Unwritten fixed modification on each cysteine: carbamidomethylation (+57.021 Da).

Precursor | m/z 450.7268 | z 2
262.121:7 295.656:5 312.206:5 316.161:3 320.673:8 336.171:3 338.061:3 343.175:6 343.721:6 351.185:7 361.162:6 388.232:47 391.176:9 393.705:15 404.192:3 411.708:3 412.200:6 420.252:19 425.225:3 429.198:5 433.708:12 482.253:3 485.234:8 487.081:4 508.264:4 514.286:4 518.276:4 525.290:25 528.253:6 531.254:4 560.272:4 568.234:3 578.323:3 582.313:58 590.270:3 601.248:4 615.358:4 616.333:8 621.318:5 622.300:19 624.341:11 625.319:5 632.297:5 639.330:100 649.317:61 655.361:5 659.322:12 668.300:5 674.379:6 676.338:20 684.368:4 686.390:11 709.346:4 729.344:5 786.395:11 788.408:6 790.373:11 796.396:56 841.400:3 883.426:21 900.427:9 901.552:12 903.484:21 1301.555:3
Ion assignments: 262.12 (b2), 388.23 (y4), 393.71 (y8++), 508.26 (y5-NH3), 525.29 (y5), 582.31 (y6), 622.30 (y7-NH3), 639.33 (y7), 786.40 (y8)
Shortlist:
- NFGGHVGGR [0.99]
Modified residues: none
Molecular formula: C38H57N15O11
Mass error: +3.2 ppm
Explained intensity: 37%
Backbone bonds with an ion: 5 of 8
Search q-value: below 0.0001
Measured neutral mass: 899.439 Da
Order not fixed by the main ion series: V6-R9

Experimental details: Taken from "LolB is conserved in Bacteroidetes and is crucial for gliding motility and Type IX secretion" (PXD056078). Organism(s): Flavobacterium johnsoniae. The protein sample was treated with trypsin for digestion. The peptides were measured on timsTOF Pro.